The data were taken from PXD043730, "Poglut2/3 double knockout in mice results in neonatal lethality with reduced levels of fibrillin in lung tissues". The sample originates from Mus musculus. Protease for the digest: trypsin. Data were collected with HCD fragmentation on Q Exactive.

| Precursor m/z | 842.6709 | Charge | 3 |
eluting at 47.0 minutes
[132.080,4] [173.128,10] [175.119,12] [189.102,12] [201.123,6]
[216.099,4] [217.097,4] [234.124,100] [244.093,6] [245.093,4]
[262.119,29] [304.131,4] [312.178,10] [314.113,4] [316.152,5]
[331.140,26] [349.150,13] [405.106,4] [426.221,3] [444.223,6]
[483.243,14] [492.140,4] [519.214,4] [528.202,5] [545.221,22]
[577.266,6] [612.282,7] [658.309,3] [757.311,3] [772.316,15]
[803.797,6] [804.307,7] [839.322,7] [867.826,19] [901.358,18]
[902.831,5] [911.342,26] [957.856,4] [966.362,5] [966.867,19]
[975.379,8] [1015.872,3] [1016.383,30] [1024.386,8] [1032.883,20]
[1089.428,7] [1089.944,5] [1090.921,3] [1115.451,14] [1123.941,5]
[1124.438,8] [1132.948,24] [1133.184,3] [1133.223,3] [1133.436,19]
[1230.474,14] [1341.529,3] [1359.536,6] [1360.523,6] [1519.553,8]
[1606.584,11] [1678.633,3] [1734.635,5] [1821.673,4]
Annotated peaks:
- internal-SL-CO, 173.13
- y1, 175.12
- internal-SL, 201.12
- internal-QS, 216.10
- a2, 234.12
- internal-DQ, 244.09
- b2, 262.12
- y2, 312.18
- internal-SLD, 316.15
- b3-H2O, 331.14
- b3, 349.15
- internal-C[Carbamidomethyl]ED, 405.11
- y3, 426.22
- b4-H2O, 444.22
- y4, 483.24
- internal-SC[Carbamidomethyl]ED, 492.14
- b5, 577.27
- y5, 612.28
- y6, 772.32
- y13²⁺, 803.80
- y14²⁺, 839.32
- y15²⁺, 867.83
- y7, 901.36
- y16-NH3²⁺, 902.83
- y16²⁺, 911.34
- y17-H2O²⁺, 966.36
- y17-NH3²⁺, 966.87
- y17²⁺, 975.38
- y8, 1016.38
- y18-NH3²⁺, 1024.39
- y18²⁺, 1032.88
- y19²⁺, 1089.43
- y9, 1115.45
- y20-H2O²⁺, 1123.94
- y20-NH3²⁺, 1124.44
- y20²⁺, 1132.95
- y10, 1230.47
- y11-H2O, 1341.53
- y11, 1359.54
- y12, 1519.55
- y13, 1606.58
- y15, 1734.64
- y16, 1821.67
Ranked matches: {"[Carbamidomethyl]-GFSLDQSGASC[Carbamidomethyl]EDVDEC[Carbamidomethyl]EGNHR": 0.70}
Measured neutral mass: 2524.991 Da